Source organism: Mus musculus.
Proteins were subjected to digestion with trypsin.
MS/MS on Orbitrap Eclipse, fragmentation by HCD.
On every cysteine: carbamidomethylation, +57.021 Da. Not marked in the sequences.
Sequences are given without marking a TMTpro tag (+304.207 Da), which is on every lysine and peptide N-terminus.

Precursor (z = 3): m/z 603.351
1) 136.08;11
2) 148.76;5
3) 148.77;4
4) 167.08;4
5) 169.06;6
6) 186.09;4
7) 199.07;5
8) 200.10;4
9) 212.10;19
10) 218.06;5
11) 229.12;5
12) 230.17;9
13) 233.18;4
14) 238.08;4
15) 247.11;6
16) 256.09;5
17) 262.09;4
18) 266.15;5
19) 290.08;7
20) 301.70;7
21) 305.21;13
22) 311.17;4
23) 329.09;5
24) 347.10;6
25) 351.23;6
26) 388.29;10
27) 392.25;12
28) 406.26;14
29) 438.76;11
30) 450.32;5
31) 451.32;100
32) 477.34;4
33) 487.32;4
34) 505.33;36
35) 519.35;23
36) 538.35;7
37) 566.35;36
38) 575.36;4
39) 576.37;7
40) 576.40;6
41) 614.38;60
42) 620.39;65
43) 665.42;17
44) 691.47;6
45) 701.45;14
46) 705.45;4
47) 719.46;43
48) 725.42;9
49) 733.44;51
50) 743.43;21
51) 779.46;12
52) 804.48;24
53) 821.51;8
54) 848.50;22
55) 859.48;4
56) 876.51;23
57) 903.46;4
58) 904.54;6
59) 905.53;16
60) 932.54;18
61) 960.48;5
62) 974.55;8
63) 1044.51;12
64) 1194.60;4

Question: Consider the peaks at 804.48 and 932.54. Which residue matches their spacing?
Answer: The gap comes to 128.06. The residue that fits is glutamine (Q), residue mass 128.06.

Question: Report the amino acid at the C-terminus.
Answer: That is lysine (K).

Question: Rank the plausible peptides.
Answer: SLVEAQPNVDK
ID confidence: near certain

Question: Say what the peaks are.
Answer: 200.10 [internal AQ]; 212.10 [internal PN]; 229.12 [internal VE]; 305.21 [cleaved tag]; 311.17 [internal PNV]; 392.25 [b1]; 438.76 [y5^2]; 451.32 [y1]; 477.34 [a2]; 487.32 [b2-H2O]; 505.33 [b2]; 566.35 [y2]; 576.40 [a3]; 665.42 [y3]; 705.45 [a4]; 733.44 [b4]; 779.46 [y4]; 804.48 [b5]; 859.48 [y5-NH3]; 876.51 [y5]; 904.54 [a6]; 932.54 [b6]

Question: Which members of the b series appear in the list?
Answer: b1, b2, b4, b5 and b6.

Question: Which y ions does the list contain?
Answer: y1, y2, y3, y4 and y5.